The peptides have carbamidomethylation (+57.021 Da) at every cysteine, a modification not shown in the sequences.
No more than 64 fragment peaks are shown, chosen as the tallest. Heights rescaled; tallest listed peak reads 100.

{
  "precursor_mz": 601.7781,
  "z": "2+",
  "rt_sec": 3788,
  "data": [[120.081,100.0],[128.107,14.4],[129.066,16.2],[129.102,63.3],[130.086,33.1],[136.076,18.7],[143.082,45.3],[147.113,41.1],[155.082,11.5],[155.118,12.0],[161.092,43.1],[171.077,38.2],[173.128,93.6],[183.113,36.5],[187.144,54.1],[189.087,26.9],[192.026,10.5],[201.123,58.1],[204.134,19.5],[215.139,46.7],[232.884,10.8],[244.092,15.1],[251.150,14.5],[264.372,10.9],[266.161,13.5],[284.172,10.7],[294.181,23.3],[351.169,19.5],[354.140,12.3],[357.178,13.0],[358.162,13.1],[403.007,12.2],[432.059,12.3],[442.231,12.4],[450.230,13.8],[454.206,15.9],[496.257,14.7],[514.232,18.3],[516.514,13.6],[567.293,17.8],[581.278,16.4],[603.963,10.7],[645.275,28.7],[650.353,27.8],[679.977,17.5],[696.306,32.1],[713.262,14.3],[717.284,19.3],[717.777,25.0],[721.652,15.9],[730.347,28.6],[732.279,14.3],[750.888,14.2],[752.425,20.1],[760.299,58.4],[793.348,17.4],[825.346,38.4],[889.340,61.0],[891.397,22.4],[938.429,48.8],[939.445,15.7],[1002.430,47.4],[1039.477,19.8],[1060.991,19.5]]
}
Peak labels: 173.128 -> a2, 129.102 -> y1-H2O, 889.340 -> y7, 760.299 -> y6, 201.123 -> b2, 938.429 -> y8-CH4SO, 1002.430 -> y8, 147.113 -> y1, 825.346 -> y7-CH4SO, 183.113 -> b2-H2O, 130.086 -> y1-NH3, 696.306 -> y6-CH4SO, 645.275 -> y5, 1039.477 -> y9-CH4SO, 351.169 -> y3, 204.134 -> y2, 136.076 -> imm(Y), 514.232 -> y4, 581.278 -> y5-CH4SO, 358.162 -> int(LED)
Rank 1: VTLEDMYM[Oxidation]GK
ID confidence: very high
Runners-up: n/a
Monoisotopic mass: 1201.5359 Da | Precursor mass error: +4.8 ppm | Intensity explained: 45% | Residues the ladder does not order: V1-T2

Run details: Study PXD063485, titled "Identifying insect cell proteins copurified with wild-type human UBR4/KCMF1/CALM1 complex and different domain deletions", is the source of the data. Species of origin: Trichoplusia ni. Experimental condition: strain: High Five cells; material: purified recombinant human UBR4/KCMF1/CALM1 complex with copurified insect proteins; extract: HisTrap affinity and size-exclusion purification. The enzyme used for digestion was trypsin. Run on Orbitrap Exploris 480, fragmented with HCD.